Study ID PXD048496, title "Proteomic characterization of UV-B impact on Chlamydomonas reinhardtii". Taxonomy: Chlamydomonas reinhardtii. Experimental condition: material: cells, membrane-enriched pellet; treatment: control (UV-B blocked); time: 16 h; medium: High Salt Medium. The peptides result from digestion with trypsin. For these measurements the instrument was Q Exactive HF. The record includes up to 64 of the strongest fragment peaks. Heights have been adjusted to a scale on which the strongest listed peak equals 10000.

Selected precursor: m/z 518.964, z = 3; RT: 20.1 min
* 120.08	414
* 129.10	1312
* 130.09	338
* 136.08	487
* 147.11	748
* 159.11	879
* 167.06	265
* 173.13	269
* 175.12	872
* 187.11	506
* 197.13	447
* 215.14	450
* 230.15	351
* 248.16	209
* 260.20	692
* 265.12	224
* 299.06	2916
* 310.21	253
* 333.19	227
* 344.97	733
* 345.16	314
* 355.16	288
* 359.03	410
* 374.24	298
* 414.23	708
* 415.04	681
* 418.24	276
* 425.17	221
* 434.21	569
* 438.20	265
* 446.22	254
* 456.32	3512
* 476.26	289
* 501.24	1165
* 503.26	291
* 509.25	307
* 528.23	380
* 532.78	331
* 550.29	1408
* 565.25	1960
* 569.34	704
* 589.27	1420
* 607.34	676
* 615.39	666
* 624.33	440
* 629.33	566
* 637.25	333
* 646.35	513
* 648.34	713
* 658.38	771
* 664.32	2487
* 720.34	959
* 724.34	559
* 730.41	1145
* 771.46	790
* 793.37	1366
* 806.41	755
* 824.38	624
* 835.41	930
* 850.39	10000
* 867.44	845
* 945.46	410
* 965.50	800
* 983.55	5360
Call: [+27.9949]-SVTKKPDLSDPVLK
Confidence: 25%
Also possible: SVT[+27.9949]KKPDLSDPVLK (confidence 10%)
The site of the modification is ambiguous.
Matched peaks (first sequence): {"129.10": "y1-H2O", "130.09": "y1-NH3", "147.11": "y1", "187.11": "a2", "260.20": "y2", "310.21": "int. PVL", "456.32": "y4", "550.29": "b10++", "648.34": "b12++", "658.38": "y6", "771.46": "y7", "983.55": "y9"}